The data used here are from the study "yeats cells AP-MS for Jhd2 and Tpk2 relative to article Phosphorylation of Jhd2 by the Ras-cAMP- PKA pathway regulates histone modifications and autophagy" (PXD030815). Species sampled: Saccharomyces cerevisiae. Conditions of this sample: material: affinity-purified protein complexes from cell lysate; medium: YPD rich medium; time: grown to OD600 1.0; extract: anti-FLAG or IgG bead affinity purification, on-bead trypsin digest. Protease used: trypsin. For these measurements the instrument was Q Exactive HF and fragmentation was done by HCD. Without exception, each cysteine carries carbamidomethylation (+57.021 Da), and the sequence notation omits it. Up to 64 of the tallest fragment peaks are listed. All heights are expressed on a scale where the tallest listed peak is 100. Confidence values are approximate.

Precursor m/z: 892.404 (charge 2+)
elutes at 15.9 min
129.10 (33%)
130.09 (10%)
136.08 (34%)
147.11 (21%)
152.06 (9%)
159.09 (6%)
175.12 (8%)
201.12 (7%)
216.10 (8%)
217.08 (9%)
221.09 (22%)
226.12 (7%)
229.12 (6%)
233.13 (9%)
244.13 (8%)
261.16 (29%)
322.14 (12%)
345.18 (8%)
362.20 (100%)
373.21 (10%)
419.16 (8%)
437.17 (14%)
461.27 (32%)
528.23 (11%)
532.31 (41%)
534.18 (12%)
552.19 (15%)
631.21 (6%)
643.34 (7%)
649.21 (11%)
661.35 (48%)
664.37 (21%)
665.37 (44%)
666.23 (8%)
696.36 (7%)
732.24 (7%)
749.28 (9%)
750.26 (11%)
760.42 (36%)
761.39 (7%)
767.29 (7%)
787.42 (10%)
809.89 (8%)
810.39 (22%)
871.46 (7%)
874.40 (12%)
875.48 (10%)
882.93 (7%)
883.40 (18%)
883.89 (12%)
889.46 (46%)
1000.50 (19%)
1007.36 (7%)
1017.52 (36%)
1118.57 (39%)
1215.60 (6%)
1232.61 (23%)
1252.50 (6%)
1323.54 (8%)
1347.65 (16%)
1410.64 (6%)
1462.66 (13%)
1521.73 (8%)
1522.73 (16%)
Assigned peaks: y3 at 362.20, y6 at 661.35, y8 at 889.46, y5 at 532.31, y10 at 1118.57, y9 at 1017.52, y7 at 760.42, Y immonium at 136.08, y1-H2O at 129.10, y4 at 461.27, y2 at 261.16, y11 at 1232.61, b2 at 221.09, y1 at 147.11, y9-NH3 at 1000.50, precursor-H2O 2+ at 883.40, y12 at 1347.65, b5 at 552.19, b4 at 437.17, y13 at 1462.66, b5-H2O at 534.18, precursor-NH3 2+ at 883.89, b3 at 322.14, b6-NH3 at 649.21, b7-NH3 at 750.26, y1-NH3 at 130.09, int. TD at 217.08, b7-H2O at 749.28, b6 at 666.23, y3-NH3 at 345.18, y2-NH3 at 244.13, int. NT at 216.10, b12 at 1323.54, b4-H2O at 419.16, b7 at 767.29, y8-H2O at 871.46, int. VT at 201.12, b9-NH3 at 1007.36, y6-H2O at 643.34, b11 at 1252.50, int. EV at 229.12
Call: YGTDDNTQEVEAVTNK (0.98)
Modified residues: none | Molecular formula: C73H114N20O32 | Calculated monoisotopic mass: 1782.7908 Da | Intensity explained: 76% | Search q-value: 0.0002